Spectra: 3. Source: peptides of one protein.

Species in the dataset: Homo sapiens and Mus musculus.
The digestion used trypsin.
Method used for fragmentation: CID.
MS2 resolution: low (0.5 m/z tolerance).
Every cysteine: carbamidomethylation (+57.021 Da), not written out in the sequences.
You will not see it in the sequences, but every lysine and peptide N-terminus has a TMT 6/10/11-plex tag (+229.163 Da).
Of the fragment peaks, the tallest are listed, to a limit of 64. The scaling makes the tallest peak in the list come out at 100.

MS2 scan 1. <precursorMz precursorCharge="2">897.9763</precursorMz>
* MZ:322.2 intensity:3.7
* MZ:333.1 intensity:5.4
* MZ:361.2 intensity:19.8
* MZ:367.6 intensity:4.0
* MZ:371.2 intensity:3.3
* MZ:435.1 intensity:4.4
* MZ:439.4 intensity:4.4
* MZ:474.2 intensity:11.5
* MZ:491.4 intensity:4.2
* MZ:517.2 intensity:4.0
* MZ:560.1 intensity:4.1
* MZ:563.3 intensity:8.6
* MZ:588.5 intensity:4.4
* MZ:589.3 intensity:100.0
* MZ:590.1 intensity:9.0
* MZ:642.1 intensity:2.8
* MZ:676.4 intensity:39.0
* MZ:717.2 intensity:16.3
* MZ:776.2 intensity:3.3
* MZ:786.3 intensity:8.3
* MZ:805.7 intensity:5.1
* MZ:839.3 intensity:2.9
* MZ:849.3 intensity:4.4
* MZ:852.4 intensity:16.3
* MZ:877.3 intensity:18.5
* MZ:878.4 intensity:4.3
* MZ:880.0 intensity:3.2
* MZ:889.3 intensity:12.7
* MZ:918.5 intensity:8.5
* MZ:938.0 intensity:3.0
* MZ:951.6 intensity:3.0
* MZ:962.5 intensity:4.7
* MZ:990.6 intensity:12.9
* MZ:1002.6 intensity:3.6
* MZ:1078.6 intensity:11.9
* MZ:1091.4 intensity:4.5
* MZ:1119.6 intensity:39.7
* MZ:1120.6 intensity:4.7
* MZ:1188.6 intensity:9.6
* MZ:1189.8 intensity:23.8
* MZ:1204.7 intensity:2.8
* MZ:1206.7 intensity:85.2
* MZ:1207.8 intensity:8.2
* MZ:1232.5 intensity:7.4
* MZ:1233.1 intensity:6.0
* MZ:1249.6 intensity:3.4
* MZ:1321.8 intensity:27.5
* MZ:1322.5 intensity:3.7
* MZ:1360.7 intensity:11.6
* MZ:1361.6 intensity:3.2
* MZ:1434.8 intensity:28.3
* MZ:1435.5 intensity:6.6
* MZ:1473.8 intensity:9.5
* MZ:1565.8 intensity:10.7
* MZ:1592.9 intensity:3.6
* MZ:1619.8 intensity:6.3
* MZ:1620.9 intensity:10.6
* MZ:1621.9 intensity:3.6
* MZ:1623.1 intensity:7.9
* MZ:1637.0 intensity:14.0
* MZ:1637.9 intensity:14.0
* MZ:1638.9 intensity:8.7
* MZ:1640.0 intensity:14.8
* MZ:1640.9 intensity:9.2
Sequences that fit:
1. MLDQCLELQLFR (0.99)
Explained peaks:
322.2,y2
333.1,a1
361.2,b1
435.1,y3
474.2,b2
563.3,y4
589.3,b3
676.4,y5
717.2,b4
849.3,a5
877.3,b5
878.4,b5 M+1
889.3,parent-H2O++
918.5,y7
962.5,a6
990.6,b6
1078.6,y8
1119.6,b7
1120.6,b7 M+1
1188.6,y9-H2O
1189.8,y9-NH3
1204.7,a8
1206.7,y9
1207.8,y9 M+1
1232.5,b8
1321.8,y10
1360.7,b9
1361.6,b9 M+1
1434.8,y11
1473.8,b10
1592.9,a11
1620.9,b11
1621.9,b11 M+1

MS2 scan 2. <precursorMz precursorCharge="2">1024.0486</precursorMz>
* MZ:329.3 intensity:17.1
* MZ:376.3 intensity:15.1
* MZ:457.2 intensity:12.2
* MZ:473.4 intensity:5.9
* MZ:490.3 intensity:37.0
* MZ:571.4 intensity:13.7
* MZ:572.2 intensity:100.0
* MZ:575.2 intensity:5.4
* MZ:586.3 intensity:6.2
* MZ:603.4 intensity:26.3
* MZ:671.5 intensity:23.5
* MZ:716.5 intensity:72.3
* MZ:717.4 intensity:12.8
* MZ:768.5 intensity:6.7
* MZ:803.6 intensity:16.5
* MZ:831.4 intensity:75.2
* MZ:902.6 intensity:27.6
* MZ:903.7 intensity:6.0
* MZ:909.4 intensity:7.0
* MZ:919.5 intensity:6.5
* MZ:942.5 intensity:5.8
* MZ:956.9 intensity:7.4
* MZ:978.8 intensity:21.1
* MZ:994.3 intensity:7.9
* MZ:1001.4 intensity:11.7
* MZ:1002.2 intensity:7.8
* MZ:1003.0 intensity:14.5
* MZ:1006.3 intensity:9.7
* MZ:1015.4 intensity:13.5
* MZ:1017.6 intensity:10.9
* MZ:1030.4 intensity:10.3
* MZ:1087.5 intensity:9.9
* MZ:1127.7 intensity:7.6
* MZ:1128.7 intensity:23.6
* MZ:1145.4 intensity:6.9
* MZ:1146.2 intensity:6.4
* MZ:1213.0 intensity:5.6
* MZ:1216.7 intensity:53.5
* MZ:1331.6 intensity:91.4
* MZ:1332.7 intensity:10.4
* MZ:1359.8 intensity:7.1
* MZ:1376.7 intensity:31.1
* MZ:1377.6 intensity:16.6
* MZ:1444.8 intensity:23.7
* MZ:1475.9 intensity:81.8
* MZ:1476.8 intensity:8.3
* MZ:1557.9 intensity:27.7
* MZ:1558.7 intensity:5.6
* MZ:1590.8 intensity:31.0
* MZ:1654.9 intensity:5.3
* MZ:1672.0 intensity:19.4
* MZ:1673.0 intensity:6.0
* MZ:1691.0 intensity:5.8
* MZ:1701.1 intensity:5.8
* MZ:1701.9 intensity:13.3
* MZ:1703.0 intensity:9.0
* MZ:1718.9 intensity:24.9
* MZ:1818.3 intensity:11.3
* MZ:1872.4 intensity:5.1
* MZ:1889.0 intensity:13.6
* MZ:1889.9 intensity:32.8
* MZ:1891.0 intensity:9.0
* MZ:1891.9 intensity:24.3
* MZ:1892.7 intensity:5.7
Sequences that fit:
1. VQDVCAQGEDILNK (0.99)
Explained peaks:
329.3,b1
376.3,y1
457.2,b2
473.4,y2-NH3
490.3,y2
572.2,b3
586.3,y3-NH3
603.4,y3
671.5,b4
716.5,y4
717.4,y4 M+1
803.6,a5
831.4,b5 or y5
902.6,b6
903.7,b6 M+1
942.5,y6-H2O
1015.4,parent-H2O++
1017.6,y7
1030.4,b7
1087.5,b8
1127.7,y8-H2O
1128.7,y8-NH3
1216.7,y9
1331.6,b10
1332.7,b10 M+1
1359.8,y10-NH3
1376.7,y10
1377.6,y10 M+1
1444.8,b11
1475.9,y11
1476.8,y11 M+1
1557.9,b12
1590.8,y12
1654.9,b13-NH3
1672.0,b13
1673.0,b13 M+1
1701.1,y13-H2O
1701.9,y13-NH3
1703.0,y13-NH3 M+1
1718.9,y13

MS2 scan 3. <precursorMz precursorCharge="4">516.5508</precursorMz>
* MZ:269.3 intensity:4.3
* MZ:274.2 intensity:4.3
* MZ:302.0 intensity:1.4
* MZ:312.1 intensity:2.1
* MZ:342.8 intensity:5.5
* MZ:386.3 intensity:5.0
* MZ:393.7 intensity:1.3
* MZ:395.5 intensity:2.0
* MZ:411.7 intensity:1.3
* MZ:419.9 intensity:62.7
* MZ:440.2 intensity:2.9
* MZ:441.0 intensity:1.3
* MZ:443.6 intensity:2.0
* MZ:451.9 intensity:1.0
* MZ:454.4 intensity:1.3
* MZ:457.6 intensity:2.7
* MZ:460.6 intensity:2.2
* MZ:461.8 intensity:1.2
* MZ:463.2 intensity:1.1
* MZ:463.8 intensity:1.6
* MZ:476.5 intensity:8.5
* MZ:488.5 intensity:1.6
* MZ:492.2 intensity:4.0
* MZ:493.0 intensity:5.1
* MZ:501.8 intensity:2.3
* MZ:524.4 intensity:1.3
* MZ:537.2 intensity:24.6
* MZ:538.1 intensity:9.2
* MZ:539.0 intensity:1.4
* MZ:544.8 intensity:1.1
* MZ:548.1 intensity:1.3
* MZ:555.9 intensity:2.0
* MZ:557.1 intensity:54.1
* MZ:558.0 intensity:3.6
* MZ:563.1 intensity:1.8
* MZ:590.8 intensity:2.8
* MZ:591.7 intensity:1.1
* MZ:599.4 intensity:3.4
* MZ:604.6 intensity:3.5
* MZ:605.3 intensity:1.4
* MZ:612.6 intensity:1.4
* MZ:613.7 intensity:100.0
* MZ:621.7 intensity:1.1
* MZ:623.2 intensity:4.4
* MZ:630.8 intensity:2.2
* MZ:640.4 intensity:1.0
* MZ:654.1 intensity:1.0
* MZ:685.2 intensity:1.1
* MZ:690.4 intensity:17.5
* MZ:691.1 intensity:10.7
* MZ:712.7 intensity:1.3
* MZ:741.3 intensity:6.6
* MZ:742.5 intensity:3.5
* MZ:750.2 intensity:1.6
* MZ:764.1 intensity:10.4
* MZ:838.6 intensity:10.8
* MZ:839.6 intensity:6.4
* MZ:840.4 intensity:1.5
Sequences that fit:
1. KLAPDELPGFPQHR (0.99)
Explained peaks:
269.3,y4++
312.1,y2
342.8,y5++
386.3,b3++
419.9,y7++
440.2,y3
476.5,y8++
492.2,b5++
537.2,y4
538.1,y4 M+1
557.1,b6++
613.7,b7++
690.4,b9++
741.3,y6
742.5,y6 M+1
764.1,b10++
838.6,y7
839.6,y7 M+1

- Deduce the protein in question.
  Spectrin alpha chain, erythrocytic 1 (Spta1, P08032, Mus musculus).